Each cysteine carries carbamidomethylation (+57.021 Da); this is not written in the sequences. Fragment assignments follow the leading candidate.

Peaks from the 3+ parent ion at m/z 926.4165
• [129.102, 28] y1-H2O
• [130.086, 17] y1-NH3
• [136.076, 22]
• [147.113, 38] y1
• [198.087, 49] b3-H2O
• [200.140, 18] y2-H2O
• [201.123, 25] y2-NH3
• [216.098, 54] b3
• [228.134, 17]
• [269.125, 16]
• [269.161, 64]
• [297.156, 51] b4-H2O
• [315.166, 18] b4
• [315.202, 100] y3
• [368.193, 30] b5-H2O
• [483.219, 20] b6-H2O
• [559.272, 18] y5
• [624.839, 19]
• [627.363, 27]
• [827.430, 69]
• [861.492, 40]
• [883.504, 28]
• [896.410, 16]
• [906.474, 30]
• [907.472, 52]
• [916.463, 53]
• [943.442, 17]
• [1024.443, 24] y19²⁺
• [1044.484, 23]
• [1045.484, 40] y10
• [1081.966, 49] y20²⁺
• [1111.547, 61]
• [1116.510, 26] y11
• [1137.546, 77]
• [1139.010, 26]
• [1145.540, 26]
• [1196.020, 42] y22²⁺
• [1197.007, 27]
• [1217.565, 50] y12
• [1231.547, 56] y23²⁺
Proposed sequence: GGTVADLDEQDEETVTAGGKEDEDPAK picked at isotope +1 [fairly confident, 90%]
Modifications: none
Formula: C112H178N30O52
Calculated monoisotopic mass: 2775.2206 Da
Explained intensity: 52%
Protein match: SWI/SNF complex subunit SMARCC1 (SMARCC1, Q92922)
Residues: 402-428
Species: Homo sapiens
Order not fixed by the main ion series: G1-T3, D6-L7, E9-V15, G18-D22, E23-D24, P25-A26

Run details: The sample analysed here came from Homo sapiens. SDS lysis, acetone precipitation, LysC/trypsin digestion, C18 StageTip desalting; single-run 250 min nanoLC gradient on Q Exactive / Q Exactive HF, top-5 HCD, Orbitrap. The digestion used trypsin. Ions fragmented via HCD.